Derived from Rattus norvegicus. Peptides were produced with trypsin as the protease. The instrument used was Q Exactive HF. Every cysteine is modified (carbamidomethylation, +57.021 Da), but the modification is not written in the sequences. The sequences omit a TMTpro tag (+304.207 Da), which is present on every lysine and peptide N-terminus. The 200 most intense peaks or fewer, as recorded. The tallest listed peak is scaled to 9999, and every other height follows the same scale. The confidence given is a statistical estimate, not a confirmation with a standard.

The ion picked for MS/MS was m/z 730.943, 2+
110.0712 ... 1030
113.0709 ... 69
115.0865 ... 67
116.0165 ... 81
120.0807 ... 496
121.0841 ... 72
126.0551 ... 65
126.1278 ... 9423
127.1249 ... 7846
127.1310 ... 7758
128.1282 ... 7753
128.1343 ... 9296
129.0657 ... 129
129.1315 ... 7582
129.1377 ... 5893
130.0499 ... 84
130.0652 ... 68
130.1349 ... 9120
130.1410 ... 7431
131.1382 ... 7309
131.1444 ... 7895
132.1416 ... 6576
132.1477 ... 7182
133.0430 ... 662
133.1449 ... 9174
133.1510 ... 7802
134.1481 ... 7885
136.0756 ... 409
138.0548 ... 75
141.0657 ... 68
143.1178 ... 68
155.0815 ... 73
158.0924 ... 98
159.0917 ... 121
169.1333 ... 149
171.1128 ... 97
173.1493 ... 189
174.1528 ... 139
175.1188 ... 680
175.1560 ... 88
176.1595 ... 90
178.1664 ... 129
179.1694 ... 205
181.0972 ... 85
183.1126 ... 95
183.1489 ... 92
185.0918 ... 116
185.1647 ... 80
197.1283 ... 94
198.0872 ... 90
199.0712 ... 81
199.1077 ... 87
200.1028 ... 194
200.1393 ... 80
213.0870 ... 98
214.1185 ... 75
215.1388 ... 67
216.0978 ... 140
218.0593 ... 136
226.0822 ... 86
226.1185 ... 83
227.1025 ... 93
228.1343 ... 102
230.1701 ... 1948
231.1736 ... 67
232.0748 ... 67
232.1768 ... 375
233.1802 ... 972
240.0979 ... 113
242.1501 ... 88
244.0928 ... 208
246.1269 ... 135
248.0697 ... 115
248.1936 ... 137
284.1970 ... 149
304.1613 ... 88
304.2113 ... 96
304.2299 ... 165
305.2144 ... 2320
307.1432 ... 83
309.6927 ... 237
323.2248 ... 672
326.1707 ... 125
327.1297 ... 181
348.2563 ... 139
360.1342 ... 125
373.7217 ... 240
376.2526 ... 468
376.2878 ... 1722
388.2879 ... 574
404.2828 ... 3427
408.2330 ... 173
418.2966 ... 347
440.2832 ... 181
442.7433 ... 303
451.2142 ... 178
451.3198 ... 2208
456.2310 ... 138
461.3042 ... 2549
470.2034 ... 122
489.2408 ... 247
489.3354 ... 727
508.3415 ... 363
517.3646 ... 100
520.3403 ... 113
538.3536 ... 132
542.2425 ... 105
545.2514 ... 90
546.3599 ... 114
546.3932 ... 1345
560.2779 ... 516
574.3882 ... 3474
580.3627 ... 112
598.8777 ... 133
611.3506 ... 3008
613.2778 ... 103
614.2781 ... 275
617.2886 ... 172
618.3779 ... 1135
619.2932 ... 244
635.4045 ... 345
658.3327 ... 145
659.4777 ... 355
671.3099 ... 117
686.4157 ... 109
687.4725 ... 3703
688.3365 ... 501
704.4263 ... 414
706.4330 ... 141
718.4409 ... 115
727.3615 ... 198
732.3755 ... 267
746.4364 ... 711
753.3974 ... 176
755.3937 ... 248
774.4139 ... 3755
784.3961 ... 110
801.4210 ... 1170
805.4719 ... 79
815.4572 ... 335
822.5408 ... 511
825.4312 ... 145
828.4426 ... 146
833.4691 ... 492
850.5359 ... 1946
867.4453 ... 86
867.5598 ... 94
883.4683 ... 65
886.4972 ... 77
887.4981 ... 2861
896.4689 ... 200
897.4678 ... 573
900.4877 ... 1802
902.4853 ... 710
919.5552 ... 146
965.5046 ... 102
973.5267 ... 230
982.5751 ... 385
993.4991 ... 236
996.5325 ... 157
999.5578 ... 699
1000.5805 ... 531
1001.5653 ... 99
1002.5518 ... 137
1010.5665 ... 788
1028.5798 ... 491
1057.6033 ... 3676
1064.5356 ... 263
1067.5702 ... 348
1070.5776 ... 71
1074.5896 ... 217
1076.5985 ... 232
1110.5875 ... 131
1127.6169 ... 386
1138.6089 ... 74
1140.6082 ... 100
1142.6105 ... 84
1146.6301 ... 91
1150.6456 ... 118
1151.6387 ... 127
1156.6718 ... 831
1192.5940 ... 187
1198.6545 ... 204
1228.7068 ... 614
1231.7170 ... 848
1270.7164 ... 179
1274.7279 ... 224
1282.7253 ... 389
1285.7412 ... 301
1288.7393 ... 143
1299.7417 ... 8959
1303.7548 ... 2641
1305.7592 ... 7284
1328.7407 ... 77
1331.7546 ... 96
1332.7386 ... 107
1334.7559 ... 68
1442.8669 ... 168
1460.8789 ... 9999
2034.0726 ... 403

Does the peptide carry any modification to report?
None.

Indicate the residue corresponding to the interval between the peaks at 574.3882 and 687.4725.
The spacing of 113.0843 matches leucine or isoleucine (L/I), whose residue mass is 113.0841.

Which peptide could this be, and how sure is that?
VGILYCK - 99%

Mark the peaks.
126.13 (reporter ion), 127.12 (reporter ion), 127.13 (reporter ion), 128.13 (reporter ion), 128.13 (reporter ion), 129.13 (reporter ion), 129.14 (reporter ion), 130.13 (reporter ion), 130.14 (reporter ion), 131.14 (reporter ion), 131.14 (reporter ion), 132.14 (reporter ion), 132.15 (reporter ion), 133.04 (immonium C(cam)), 133.14 (reporter ion), 133.15 (reporter ion), 134.15 (reporter ion), 136.08 (immonium Y), 284.20 (int(GIL)), 305.21 (tag ion), 376.29 (a1+), 404.28 (b1+), 451.32 (y1+), 461.30 (b2+), 546.39 (a3+), 574.39 (b3+), 611.35 (y2+), 659.48 (a4+), 687.47 (b4+), 774.41 (y3+), 822.54 (a5+), 850.54 (b5+), 887.50 (y4+), 982.58 (a6+), 1000.58 (y5+), 1010.57 (b6+), 1057.60 (y6+), 1460.88 (precursor+)

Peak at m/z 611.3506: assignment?
The ion observed at m/z 611.3506 is y2+. It represents the last 2 residues (CK), charge 1+.